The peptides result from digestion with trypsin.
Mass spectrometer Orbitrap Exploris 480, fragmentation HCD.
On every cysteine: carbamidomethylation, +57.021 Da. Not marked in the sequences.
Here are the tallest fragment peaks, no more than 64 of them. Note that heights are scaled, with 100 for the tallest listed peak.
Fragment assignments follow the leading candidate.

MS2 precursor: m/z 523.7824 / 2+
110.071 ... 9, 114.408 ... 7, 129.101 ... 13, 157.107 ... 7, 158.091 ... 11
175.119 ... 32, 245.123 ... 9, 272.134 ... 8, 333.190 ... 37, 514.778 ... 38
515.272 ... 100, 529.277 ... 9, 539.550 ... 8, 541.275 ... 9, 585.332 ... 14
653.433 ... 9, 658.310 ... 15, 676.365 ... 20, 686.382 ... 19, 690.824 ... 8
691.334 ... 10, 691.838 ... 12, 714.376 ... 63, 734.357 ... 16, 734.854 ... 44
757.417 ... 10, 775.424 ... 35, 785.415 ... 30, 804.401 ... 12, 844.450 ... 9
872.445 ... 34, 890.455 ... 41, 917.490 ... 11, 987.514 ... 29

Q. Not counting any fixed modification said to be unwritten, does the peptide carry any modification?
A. No, none to report.

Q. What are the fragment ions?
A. {"y1 +R": 175.119, "y3 +AS": 333.190, "y6 +TLE": 676.365, "y7 +V": 775.424, "y8 +D": 890.455, "b2 +RD": 272.134, "b5 +VTL": 585.332, "b6 +E": 714.376, "b7 +A": 785.415, "b8 +S": 872.445, "y1-H2O": 157.107, "y1-NH3": 158.091, "y2-NH3": 245.123, "y7-H2O": 757.417, "a6": 686.382, "a8": 844.450, "p-H2O^2+": 514.778, "p-NH3^2+": 515.272}

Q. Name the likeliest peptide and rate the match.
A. RDVTLEASR (0.99)

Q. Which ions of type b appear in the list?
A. b2, b5, b6, b7 and b8.

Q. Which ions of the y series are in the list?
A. y1, y3, y6, y7 and y8.

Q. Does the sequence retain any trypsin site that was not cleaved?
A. Count: 1. Location: after R1.

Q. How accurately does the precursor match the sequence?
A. With a calculated m/z of 523.7831, the error comes to -1.3 ppm.